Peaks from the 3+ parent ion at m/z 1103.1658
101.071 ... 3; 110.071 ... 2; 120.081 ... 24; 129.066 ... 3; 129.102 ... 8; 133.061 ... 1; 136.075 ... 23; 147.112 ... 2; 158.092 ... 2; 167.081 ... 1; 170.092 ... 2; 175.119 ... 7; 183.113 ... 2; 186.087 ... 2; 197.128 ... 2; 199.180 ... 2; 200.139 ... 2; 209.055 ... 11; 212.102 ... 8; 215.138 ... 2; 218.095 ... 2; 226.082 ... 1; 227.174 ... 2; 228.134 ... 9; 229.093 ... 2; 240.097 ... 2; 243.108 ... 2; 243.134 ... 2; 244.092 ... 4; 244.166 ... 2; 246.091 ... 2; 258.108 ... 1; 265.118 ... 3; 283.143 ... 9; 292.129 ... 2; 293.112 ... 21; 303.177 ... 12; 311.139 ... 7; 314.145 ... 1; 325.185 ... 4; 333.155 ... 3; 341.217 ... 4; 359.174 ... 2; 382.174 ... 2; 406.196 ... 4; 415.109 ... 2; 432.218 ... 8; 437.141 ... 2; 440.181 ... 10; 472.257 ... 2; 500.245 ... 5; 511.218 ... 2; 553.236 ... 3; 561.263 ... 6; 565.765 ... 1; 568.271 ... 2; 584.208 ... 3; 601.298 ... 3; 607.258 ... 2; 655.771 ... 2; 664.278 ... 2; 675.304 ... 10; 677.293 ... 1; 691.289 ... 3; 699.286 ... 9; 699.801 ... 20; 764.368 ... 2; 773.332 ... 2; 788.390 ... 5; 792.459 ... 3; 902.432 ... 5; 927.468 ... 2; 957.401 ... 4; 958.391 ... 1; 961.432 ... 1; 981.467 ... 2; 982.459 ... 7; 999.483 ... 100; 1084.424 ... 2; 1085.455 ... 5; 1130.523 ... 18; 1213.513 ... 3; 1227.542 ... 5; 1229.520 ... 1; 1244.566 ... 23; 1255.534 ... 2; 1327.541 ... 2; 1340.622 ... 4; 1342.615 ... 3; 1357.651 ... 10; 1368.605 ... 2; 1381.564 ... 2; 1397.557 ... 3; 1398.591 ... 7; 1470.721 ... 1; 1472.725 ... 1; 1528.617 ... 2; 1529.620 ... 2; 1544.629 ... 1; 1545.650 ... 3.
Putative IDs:
1. ADNNFNKEQQNAFYEILNMPNLNEEQR with an aluminium ion in place of three protons (+23.958 Da) (unlocalised) - 90%
Source protein: Immunoglobulin G-binding protein A (spa, P38507) | Residues: 154-180 | Observed mass: 3306.476 Da
Peak assignments:
y(1): 175.119
y(2): 303.177
y(3): 432.218
y(4): 561.263
y(5): 675.304
y(6): 788.390
y(7): 902.432
y(8): 999.483
y(8) 2+: 500.245
y(9): 1130.523
y(9) 2+: 565.765
y(10): 1244.566
y(11): 1357.651
y(12): 1470.721
y(1)-NH3: 158.092
y(8)-H2O: 981.467
y(8)-NH3: 982.459
y(10)-NH3: 1227.542
y(11)-NH3: 1340.622
internal NA: 186.087
internal IL-CO: 199.180
internal LN-CO: 200.139
internal PN: 212.102
internal EI-CO: 215.138
internal NM-CO: 218.095
internal NE-H2O: 226.082
internal IL: 227.174
internal LN: 228.134
internal NN: 229.093
internal EQ-H2O: 240.097
internal QN: 243.108
internal EI: 243.134
internal NE: 244.092
internal NM: 246.091
internal EQ: 258.108
internal YE-CO: 265.118
internal FY-CO: 283.143
internal YE: 293.112
internal FY: 311.139
internal QNA: 314.145
internal PNL: 325.185
internal NAF: 333.155
internal ILN: 341.217
internal LNM: 359.174
internal AFY: 382.174
internal YEI: 406.196
internal FYE: 440.181
internal ILNM: 472.257
internal AFYE: 511.218
internal PNLNE: 568.271
imm Q: 101.071
imm F: 120.081
imm Y: 136.075

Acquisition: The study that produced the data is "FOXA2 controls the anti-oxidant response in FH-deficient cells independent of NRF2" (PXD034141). The sample comes from Mus musculus. Conditions of this sample: strain: Fh1fl/fl cell line; material: cells; genotype: wild type (Fh1 floxed); time: 48 hours culture; extract: RIME immunoprecipitation, on-bead tryptic digest. Enzyme: trypsin. Acquisition details: instrument Q Exactive HF, fragmentation HCD.